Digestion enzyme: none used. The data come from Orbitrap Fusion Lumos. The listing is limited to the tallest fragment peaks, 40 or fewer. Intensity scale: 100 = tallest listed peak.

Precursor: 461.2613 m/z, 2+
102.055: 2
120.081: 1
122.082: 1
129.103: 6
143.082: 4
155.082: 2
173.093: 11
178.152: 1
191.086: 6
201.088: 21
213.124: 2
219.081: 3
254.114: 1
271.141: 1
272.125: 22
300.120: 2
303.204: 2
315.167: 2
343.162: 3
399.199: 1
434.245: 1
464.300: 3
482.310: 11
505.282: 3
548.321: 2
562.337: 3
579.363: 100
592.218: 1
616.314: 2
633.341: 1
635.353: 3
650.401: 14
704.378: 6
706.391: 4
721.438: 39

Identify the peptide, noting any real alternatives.
AEAAPPLRP (very strong)

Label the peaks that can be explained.
579.363: y5, 721.438: y7, 272.125: b3, 201.088: b2, 650.401: y6, 482.310: y4, 173.093: a2, 143.082: int AA, 562.337: y5-NH3, 464.300: y4-H2O, 343.162: b4, 315.167: a4, 102.055: E immonium, 254.114: b3-H2O
Apparently also in the isolation window: SMAQAMKGV, 2+, precursor 461.73. Ions: 219.081: b2, 303.204: y3, 434.245: y4, 505.282: y5, 633.341: y6, 704.378: y7